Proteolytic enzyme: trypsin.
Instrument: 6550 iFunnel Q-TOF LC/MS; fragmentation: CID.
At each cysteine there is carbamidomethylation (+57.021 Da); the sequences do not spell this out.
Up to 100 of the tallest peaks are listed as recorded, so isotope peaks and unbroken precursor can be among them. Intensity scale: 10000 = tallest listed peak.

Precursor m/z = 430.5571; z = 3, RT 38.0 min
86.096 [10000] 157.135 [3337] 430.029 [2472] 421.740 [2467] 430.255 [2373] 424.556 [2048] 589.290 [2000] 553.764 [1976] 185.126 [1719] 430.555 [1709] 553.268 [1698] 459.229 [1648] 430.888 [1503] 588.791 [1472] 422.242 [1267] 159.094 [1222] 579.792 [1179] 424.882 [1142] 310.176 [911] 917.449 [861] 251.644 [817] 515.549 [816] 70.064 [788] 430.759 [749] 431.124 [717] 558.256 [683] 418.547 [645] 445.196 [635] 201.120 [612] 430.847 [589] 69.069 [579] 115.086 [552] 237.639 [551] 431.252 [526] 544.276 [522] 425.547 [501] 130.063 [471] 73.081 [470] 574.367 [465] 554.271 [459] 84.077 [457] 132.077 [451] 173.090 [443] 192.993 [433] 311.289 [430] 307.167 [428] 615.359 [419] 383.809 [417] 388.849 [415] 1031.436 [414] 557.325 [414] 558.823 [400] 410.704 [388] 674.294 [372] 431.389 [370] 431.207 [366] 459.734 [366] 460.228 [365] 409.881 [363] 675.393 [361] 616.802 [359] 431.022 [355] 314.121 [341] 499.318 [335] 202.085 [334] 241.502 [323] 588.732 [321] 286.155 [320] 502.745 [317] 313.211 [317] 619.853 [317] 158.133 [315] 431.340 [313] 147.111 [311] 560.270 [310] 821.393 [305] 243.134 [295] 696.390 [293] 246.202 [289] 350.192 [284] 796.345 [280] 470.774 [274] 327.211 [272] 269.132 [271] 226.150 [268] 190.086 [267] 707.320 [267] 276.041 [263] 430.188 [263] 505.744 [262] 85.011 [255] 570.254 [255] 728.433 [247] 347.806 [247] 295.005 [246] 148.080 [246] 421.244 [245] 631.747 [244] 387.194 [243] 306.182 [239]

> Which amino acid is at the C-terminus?
Lysine, K.

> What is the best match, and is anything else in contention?
IATSPIHMEYK
Estimated probability: 99%

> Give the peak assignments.
147.111 y1; 310.176 y2; 570.254 y4; 707.320 y5; 410.704 y6++; 917.449 y7; 459.229 y7++; 502.745 y8++; 553.268 y9++; 588.791 y10++; 185.126 b2; 579.792 y10-H2O++; 157.135 a2; 424.556 precursor-H2O+++; 424.882 precursor-NH3+++; 430.555 precursor+++; 173.090 internal-AT; 70.064 imm(P); 86.096 imm(L/I); 430.888 precursor+++ isotope; 459.734 y7++ isotope; 589.290 y10++ isotope

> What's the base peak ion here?
The annotation at m/z 86.096 is imm(L/I), which stands for the immonium ion of leucine or isoleucine.

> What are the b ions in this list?
b2.